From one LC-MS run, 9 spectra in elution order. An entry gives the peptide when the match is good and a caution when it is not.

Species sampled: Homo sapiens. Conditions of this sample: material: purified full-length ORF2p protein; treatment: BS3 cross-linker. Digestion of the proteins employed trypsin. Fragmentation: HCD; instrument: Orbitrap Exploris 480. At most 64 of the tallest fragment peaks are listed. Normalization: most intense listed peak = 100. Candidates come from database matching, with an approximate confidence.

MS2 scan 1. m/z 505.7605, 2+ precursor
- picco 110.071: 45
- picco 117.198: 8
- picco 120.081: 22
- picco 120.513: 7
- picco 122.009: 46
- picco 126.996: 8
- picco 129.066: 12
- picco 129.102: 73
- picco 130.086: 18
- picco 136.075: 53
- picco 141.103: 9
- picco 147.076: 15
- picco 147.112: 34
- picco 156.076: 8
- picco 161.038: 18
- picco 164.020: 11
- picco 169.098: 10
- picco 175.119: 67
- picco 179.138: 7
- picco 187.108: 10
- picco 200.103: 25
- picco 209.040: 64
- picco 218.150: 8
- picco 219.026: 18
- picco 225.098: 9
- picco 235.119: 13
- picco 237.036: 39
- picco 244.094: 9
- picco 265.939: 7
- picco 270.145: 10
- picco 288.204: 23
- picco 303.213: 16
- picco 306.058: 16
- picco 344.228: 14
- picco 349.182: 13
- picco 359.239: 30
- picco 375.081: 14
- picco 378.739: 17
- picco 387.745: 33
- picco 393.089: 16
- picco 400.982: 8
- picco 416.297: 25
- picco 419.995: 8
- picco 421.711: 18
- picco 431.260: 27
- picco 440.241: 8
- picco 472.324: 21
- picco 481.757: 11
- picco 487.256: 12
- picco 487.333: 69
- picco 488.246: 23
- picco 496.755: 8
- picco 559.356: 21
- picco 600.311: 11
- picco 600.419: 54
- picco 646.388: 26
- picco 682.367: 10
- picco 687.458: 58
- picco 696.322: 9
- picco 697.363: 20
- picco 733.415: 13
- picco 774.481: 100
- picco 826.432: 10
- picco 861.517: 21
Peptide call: no peptide assigned
Measured neutral mass: 1009.506 Da

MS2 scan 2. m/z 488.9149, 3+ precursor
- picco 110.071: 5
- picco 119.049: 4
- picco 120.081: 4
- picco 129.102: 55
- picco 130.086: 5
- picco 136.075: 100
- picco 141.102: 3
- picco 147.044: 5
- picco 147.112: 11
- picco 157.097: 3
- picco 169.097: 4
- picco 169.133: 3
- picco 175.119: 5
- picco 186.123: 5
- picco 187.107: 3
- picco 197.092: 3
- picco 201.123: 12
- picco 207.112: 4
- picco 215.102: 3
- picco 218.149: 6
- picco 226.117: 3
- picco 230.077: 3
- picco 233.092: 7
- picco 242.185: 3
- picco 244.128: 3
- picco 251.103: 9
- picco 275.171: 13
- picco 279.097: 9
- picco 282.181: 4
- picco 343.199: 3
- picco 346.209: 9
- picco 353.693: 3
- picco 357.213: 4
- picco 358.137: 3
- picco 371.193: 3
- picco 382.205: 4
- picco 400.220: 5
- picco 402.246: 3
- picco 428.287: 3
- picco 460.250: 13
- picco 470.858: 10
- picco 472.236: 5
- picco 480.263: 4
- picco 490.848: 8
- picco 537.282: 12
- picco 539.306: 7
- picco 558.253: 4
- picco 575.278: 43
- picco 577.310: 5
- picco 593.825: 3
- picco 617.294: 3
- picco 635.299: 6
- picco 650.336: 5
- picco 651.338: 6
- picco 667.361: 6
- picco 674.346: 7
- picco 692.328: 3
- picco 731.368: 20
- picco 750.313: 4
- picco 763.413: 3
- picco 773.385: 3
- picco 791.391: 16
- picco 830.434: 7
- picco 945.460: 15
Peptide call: YDIKDVGVDNAGAK
Reliability: 99%
Share of listed intensity explained: 77%; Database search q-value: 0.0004; Measured neutral mass: 1463.723 Da; Stretches of unproven order: none
Identified fragments:
  129.102 y1-H2O
  130.086 y1-NH3
  136.075 Y immonium
  147.112 y1
  157.097 int(VG)
  187.107 int(DV-CO)
  201.123 y2-NH3
  215.102 int(DV)
  218.149 y2
  230.077 int(DN)
  242.185 int(IK)
  244.128 int(KD)
  251.103 a2
  275.171 y3
  279.097 b2
  343.199 int(KDV)
  346.209 y4
  357.213 int(DIK)
  358.137 int(DNAG)
  371.193 int(DVGV)
  400.220 int(KDVG)
  460.250 y5
  472.236 int(DIKD)
  537.282 y11(2+)
  558.253 y6-NH3
  575.278 y6
  593.825 y12(2+)
  617.294 b5-H2O
  635.299 b5
  651.338 y13(2+)
  674.346 y7
  731.368 y8
  773.385 b7-H2O
  791.391 b7
  830.434 y9
  945.460 y10

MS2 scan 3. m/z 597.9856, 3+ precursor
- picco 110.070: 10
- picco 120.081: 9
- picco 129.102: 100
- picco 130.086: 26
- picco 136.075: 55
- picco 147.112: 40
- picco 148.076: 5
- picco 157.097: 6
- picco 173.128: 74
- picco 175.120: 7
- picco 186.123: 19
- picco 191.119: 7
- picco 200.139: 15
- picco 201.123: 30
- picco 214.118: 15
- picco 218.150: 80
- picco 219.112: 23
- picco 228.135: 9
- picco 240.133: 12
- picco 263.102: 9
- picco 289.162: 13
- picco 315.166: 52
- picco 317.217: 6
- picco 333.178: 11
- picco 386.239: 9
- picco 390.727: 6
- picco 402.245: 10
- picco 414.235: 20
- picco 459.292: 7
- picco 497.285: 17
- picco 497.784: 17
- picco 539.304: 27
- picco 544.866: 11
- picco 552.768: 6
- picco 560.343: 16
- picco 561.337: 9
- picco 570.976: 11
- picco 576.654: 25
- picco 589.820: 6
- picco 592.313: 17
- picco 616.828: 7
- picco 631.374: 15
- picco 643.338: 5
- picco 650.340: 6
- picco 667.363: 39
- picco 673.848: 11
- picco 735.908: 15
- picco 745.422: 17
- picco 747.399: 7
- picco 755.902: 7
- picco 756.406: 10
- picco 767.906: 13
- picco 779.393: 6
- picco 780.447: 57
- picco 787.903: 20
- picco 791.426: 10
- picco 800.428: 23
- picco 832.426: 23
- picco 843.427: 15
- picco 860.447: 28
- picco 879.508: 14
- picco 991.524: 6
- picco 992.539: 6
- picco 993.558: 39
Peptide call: KENFRPISLM[+15.9949]NIDAK
Reliability: 99%
Share of listed intensity explained: 43%; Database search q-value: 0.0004; Measured neutral mass: 1790.935 Da; Stretches of unproven order: N3-M10
Identified fragments:
  120.081 F immonium
  129.102 y1-H2O
  130.086 y1-NH3
  147.112 y1
  200.139 y2-H2O
  201.123 y2-NH3
  218.150 y2
  240.133 b2-H2O
  315.166 y3-H2O
  333.178 y3
  576.654 precursor-CH4SO(3+)
  592.313 precursor-NH3(3+)
  616.828 b10(2+)
  643.338 y6-CH4SO
  673.848 b11(2+)
  735.908 y13-CH4SO(2+)
  767.906 y13(2+)
  779.393 b13-NH3(2+)
  787.903 b13(2+)
  800.428 y14-CH4SO(2+)
  832.426 y14(2+)
Looks chimeric with: SINVIQHINR/2 at m/z 597.34, with y1 175.120, y2 289.162, y3 402.245, b4 414.235, y4 539.304, y5 667.363, y6 780.447, y8 993.558

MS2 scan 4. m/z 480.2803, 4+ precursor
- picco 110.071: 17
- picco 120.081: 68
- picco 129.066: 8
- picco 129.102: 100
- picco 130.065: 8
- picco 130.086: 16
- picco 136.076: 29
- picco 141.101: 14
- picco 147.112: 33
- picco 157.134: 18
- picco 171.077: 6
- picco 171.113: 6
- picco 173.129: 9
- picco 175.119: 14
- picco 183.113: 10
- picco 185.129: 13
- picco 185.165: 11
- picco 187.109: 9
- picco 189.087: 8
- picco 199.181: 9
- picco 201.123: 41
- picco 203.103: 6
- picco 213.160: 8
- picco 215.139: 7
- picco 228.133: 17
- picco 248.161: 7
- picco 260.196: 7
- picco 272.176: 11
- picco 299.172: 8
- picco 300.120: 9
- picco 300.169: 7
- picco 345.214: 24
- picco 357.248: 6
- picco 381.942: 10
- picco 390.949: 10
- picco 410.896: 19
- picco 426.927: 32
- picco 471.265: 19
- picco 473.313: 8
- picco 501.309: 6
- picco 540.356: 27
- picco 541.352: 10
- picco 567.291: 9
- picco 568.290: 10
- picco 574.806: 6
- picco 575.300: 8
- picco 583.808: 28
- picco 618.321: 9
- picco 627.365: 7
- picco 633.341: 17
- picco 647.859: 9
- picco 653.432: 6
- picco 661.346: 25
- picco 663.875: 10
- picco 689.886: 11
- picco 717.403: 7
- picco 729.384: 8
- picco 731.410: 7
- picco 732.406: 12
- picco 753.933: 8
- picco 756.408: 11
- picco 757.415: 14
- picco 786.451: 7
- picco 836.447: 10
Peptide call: KAGVAILVSDKTDFKPTK
Reliability: 90%
Share of listed intensity explained: 44%; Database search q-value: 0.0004; Measured neutral mass: 1917.092 Da; Stretches of unproven order: K1-I6, S9-K11, T12-F14
Identified fragments:
  120.081 b3-H2O(2+)
  129.102 y1-H2O
  130.086 y1-NH3
  147.112 y1
  183.113 b2-NH3
  228.133 int(AGV)
  248.161 y2
  299.172 int(AGVA)
  345.214 y3
  473.313 y4
  540.356 b6
  574.806 y10-H2O(2+)
  575.300 y10-NH3(2+)
  583.808 y10(2+)
  633.341 y11(2+)
  653.432 b7
  689.886 y12(2+)
  717.403 y6-H2O
  836.447 y7

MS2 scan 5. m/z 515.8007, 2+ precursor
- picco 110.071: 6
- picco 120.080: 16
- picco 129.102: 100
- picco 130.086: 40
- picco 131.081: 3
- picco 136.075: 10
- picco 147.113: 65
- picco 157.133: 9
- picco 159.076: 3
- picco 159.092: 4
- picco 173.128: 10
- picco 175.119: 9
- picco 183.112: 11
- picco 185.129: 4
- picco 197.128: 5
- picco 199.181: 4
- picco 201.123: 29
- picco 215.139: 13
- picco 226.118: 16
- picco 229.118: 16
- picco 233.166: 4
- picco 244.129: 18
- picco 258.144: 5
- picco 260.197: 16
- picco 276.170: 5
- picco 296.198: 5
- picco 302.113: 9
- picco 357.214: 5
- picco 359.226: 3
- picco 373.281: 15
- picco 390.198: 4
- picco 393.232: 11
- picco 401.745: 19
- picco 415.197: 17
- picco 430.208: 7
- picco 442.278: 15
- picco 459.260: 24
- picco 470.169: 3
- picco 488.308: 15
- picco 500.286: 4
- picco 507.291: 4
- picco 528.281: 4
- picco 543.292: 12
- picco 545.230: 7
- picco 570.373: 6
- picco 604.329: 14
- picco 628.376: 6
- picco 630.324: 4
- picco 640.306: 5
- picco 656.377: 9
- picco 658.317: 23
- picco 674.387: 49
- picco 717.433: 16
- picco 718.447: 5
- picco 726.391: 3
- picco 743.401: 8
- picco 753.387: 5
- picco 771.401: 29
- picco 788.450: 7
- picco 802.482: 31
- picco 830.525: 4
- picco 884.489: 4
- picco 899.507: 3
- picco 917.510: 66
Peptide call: IDKWDLIK
Reliability: 99%
Share of listed intensity explained: 73%; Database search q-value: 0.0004; Measured neutral mass: 1029.587 Da; Stretches of unproven order: none
Identified fragments:
  129.102 y1-H2O
  130.086 y1-NH3
  147.113 y1
  159.092 W immonium
  201.123 a2
  229.118 b2
  244.129 int(DK)
  260.197 y2
  302.113 int(WD)
  357.214 b3
  373.281 y3
  393.232 y6-NH3(2+)
  401.745 y6(2+)
  415.197 int(WDL)
  430.208 int(DKW)
  459.260 y7(2+)
  488.308 y4
  507.291 precursor-NH3(2+)
  528.281 int(WDLI)
  543.292 b4
  630.324 a5
  640.306 b5-H2O
  656.377 y5-H2O
  658.317 b5
  674.387 y5
  753.387 b6-H2O
  771.401 b6
  802.482 y6
  884.489 b7
  899.507 y7-H2O
  917.510 y7

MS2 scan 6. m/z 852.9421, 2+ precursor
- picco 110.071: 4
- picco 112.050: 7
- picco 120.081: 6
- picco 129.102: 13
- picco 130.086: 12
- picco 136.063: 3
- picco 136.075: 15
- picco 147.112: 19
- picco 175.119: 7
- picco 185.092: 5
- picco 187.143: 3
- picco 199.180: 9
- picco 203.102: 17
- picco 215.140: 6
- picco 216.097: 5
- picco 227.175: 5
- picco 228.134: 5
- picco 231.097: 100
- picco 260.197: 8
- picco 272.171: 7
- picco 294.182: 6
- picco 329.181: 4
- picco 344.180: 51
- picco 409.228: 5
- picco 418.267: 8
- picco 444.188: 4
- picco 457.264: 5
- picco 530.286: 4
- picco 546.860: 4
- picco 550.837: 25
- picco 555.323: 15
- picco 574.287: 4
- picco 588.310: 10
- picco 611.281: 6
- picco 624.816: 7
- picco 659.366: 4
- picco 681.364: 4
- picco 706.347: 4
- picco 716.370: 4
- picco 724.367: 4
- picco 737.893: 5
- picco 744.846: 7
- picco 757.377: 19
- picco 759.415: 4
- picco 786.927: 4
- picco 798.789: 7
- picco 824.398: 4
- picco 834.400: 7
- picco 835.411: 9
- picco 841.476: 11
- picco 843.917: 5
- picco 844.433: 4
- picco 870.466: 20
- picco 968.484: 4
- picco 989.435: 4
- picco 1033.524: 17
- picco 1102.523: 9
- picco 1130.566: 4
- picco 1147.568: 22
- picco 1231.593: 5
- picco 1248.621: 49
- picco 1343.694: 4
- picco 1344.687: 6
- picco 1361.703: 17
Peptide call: TEIITNYLSDHSAIK
Reliability: 99%
Share of listed intensity explained: 72%; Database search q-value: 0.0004; Measured neutral mass: 1703.870 Da; Stretches of unproven order: T1-E2, S9-D10, S12-A13
Identified fragments:
  110.071 H immonium
  129.102 y1-H2O
  130.086 y1-NH3
  136.075 Y immonium
  147.112 y1
  187.143 int(IT-CO)
  199.180 int(II-CO)
  203.102 a2
  215.140 int(IT)
  216.097 int(TN)
  227.175 int(II)
  231.097 b2
  260.197 y2
  329.181 int(ITN)
  344.180 b3
  418.267 y4
  457.264 b4
  555.323 y5
  574.287 y10(2+)
  624.816 y11(2+)
  681.364 y12(2+)
  737.893 y13(2+)
  757.377 y7
  835.411 b7
  844.433 precursor-NH3(2+)
  870.466 y8
  1033.524 y9
  1147.568 y10
  1231.593 y11-NH3
  1248.621 y11
  1343.694 y12-H2O
  1344.687 y12-NH3
  1361.703 y12

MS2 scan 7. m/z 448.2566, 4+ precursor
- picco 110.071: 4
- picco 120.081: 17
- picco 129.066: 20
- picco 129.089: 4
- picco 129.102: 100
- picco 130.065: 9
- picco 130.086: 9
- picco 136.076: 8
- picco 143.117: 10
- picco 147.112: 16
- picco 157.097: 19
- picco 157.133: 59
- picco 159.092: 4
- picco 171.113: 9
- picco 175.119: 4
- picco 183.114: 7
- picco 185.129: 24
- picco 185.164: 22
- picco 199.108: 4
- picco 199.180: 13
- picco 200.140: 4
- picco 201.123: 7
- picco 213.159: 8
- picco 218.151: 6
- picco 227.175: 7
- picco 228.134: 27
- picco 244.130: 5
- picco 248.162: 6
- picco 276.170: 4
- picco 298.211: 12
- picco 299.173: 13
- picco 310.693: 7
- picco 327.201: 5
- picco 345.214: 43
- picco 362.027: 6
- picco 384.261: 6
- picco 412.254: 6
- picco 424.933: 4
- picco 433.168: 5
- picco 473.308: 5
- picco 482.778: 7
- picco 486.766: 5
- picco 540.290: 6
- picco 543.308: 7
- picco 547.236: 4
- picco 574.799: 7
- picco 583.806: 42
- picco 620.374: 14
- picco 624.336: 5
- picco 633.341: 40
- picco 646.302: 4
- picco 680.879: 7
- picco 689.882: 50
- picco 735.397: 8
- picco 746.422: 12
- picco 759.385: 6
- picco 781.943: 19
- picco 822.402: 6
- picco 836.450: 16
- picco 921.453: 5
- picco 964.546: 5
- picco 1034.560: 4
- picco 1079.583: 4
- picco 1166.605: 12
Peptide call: AGVAILVSDKTDFKPTK
Reliability: 99%
Share of listed intensity explained: 87%; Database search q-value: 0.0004; Measured neutral mass: 1788.997 Da; Stretches of unproven order: A1-G2
Identified fragments:
  120.081 F immonium
  129.066 b2
  129.102 y1-H2O
  130.086 y1-NH3
  143.117 int(VA-CO)
  147.112 y1
  157.097 int(GV)
  157.133 int(AI-CO)
  171.113 int(VA)
  185.129 int(AI)
  185.164 int(LV-CO)
  199.108 int(PT)
  199.180 int(IL-CO)
  200.140 a3
  213.159 int(LV)
  227.175 int(IL)
  228.134 b3
  244.130 int(DK)
  248.162 y2
  276.170 int(FK)
  298.211 int(AIL)
  299.173 b4
  310.693 y5(2+)
  327.201 y3-H2O
  345.214 y3
  384.261 a5
  412.254 b5
  473.308 y4
  482.778 y8(2+)
  540.290 y9(2+)
  574.799 y10-H2O(2+)
  583.806 y10(2+)
  620.374 y5
  624.336 y11-H2O(2+)
  633.341 y11(2+)
  680.879 y12-H2O(2+)
  689.882 y12(2+)
  735.397 y6
  746.422 y13(2+)
  781.943 y14(2+)
  836.450 y7
  964.546 y8
  1079.583 y9
  1166.605 y10

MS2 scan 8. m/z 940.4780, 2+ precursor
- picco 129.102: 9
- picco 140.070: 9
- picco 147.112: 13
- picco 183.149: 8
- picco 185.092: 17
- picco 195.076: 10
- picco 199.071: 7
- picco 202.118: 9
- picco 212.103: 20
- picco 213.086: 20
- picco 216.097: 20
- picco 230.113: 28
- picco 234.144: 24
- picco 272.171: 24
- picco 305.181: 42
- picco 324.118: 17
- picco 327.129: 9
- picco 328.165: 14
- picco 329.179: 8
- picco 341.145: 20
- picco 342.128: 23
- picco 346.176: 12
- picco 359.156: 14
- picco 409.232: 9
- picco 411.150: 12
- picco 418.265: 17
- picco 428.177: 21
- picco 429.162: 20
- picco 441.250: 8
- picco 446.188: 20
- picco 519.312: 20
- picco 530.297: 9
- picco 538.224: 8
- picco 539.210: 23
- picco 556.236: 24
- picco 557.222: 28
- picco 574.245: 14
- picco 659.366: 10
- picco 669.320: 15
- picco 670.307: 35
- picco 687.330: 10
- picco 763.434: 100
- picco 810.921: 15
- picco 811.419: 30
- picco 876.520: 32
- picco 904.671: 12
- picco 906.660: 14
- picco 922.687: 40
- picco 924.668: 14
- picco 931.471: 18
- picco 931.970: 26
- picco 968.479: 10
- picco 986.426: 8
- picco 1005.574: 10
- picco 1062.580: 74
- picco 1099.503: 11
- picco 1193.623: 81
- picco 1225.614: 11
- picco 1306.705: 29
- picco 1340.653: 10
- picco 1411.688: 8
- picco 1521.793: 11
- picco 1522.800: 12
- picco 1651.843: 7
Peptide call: QTESQIMGELPFTIASK
Reliability: 99%
Share of listed intensity explained: 72%; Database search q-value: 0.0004; Measured neutral mass: 1878.941 Da; Stretches of unproven order: Q1-T2, G8-E9, P11-F12
Identified fragments:
  129.102 y1-H2O
  147.112 y1
  202.118 a2
  212.103 b2-H2O
  213.086 b2-NH3
  216.097 int(SQ)
  230.113 b2
  234.144 y2
  305.181 y3
  328.165 int(PFT-H2O)
  329.179 int(SQI)
  341.145 b3-H2O
  342.128 b3-NH3
  346.176 int(PFT)
  359.156 b3
  418.265 y4
  428.177 b4-H2O
  429.162 b4-NH3
  446.188 b4
  519.312 y5
  530.297 int(PFTIA)
  556.236 b5-H2O
  557.222 b5-NH3
  574.245 b5
  669.320 b6-H2O
  670.307 b6-NH3
  687.330 b6
  763.434 y7
  876.520 y8
  931.471 precursor-H2O(2+)
  931.970 precursor-NH3(2+)
  986.426 b9-H2O
  1062.580 y10
  1099.503 b10-H2O
  1193.623 y11
  1306.705 y12
  1521.793 y14
  1522.800 y14 iso1

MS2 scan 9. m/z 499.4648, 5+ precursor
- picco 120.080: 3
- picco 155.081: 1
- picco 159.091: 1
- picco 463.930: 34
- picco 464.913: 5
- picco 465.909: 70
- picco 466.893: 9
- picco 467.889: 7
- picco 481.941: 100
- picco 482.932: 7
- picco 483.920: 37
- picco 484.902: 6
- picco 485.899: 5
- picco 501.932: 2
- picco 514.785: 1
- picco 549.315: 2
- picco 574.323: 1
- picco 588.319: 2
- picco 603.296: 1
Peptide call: KLIHHDQVGFIPGMQGWFNIR
Reliability: 60%
Alternatives: another sequence or form (40%)
Measured neutral mass: 2492.288 Da
Identified fragments:
  120.080 F immonium
  159.091 W immonium
  514.785 b9(2+)
  549.315 y4
  588.319 b10(2+)
  603.296 y10(2+)